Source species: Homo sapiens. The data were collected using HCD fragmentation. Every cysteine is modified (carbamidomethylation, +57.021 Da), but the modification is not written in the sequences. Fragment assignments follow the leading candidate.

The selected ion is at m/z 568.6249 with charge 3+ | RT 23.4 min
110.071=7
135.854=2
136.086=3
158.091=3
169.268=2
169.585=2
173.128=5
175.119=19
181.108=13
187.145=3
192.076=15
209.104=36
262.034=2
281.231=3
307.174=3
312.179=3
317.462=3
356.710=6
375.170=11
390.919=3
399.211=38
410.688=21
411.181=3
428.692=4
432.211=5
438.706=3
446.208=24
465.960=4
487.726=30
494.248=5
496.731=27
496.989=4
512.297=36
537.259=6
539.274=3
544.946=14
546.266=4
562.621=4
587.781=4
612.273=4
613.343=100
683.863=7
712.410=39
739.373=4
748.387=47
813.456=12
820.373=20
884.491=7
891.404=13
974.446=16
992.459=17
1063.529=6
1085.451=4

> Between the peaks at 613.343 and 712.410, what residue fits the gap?
The distance between the peaks is 99.067, which fits the residue mass of valine (V), 99.068.

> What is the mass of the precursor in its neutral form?
The value is 1702.853 Da, the product of (m/z − 1.00728) and 3.

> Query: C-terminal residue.
Residue: arginine (R).

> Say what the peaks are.
613.343,y5
748.387,y14^2+
712.410,y6
399.211,y3
209.104,b2
512.297,y4
487.726,b10-18^2+
496.731,b10^2+
446.208,b9^2+
410.688,b8^2+
820.373,b8
175.119,y1
992.459,b10
974.446,b10-18
544.946,y15^3+
891.404,b9
181.108,a2
813.456,y7
110.071,H immonium
884.491,y8
683.863,y13^2+
537.259,b11-18^2+
356.710,y6^2+
494.248,b4
587.781,b12-18^2+
739.373,y14-18^2+
562.621,precursor-18^3+
546.266,b11^2+
307.174,y5^2+
312.179,y2
158.091,y1-17

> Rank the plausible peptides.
{"AHERPGGDATVTISHR": "99%"}